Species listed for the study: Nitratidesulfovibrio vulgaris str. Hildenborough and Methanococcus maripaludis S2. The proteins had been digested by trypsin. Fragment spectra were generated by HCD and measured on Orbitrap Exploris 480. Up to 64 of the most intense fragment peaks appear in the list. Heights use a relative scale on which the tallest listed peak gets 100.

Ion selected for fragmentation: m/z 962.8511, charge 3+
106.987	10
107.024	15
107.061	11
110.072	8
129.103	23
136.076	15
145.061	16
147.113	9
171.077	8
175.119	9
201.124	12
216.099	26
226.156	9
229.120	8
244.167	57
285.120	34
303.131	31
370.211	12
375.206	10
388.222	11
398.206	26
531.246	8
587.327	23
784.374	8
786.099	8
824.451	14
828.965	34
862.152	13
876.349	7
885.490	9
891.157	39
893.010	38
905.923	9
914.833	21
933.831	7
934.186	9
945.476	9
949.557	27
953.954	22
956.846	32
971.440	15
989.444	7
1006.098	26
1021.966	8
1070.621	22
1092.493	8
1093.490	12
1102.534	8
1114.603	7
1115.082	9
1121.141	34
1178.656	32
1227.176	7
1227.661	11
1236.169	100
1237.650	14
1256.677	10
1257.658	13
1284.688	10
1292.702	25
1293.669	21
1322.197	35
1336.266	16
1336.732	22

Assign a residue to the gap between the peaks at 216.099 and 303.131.
The interval measures 87.032 and matches serine (S), residue mass 87.032.

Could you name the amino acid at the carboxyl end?
Lysine, symbol K.

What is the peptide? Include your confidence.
{"SGASIDDTELIKGVLVDKERVSAQMPK": "almost certain"}

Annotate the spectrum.
129.103 y1-H2O; 145.061 b2; 147.113 y1; 201.124 int SI; 216.099 b3; 226.156 y2-H2O; 229.120 int ID; 244.167 y2; 285.120 b4-H2O; 303.131 b4; 375.206 y3; 398.206 b5-H2O; 531.246 b6; 587.327 y10 2+; 828.965 y15 2+; 876.349 b9; 891.157 y24 3+; 893.010 y16 2+; 914.833 y25 3+; 949.557 y17 2+; 956.846 precursor-H2O 3+; 971.440 b10-H2O; 989.444 b10; 1006.098 y18 2+; 1070.621 y19 2+; 1102.534 b11; 1121.141 y20 2+; 1178.656 y21 2+; 1227.176 y22-H2O 2+; 1227.661 y22-NH3 2+; 1236.169 y22 2+; 1256.677 b24 2+; 1292.702 y23 2+; 1322.197 b25 2+